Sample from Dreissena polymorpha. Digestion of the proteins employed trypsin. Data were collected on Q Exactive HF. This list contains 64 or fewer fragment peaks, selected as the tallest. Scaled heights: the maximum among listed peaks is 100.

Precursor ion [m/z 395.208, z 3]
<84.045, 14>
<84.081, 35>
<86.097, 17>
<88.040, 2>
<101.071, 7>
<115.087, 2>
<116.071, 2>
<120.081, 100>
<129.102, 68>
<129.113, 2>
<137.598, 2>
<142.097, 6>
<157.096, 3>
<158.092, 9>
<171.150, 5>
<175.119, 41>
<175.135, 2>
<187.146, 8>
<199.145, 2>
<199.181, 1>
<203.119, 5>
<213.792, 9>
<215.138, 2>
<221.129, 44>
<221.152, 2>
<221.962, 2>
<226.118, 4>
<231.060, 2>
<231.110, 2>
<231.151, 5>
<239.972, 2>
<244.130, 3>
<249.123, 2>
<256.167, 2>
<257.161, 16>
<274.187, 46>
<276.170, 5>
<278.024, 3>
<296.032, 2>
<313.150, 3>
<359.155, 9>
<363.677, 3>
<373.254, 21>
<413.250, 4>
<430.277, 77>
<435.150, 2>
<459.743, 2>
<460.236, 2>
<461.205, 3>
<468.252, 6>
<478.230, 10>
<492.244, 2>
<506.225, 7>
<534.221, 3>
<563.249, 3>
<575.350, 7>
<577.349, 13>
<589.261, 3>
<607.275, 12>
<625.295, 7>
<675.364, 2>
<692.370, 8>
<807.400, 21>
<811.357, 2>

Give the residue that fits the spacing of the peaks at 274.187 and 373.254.
Difference 99.067, in line with valine (V) (residue mass 99.068).

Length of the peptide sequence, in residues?
Residue count: 10.

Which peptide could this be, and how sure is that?
TFKDDFGVVR (confidence 99%)

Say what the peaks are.
mz,ion
175.119,y1
274.187,y2
137.598,y2^2+
373.254,y3
430.277,y4
577.349,y5
692.370,y6
807.400,y7
468.252,y8^2+
249.123,b2
492.244,b4
607.275,b5
811.357,b7
158.092,y1-NH3
257.161,y2-NH3
413.250,y4-NH3
459.743,y8-NH3^2+
231.110,b2-H2O
589.261,b5-H2O
221.129,a2
129.102,int GV-CO
157.096,int GV
171.150,int VV-CO
199.145,int VV
231.060,int DD
244.130,int KD
256.167,int GVV
276.170,int FK
359.155,int KDD
435.150,int DDFG
506.225,int FKDD
84.081,immonium K-NH3
88.040,immonium D
120.081,immonium F
129.113,immonium R

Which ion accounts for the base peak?
At m/z 120.081: immonium F, corresponding to the immonium ion of phenylalanine.

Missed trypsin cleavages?
1 missed, following K3.

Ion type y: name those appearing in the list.
y1, y2, y3, y4, y5, y6, y7 and y8.

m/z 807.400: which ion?
m/z 807.400 = y7; the last 7 residues (DDFGVVR), charge 1+.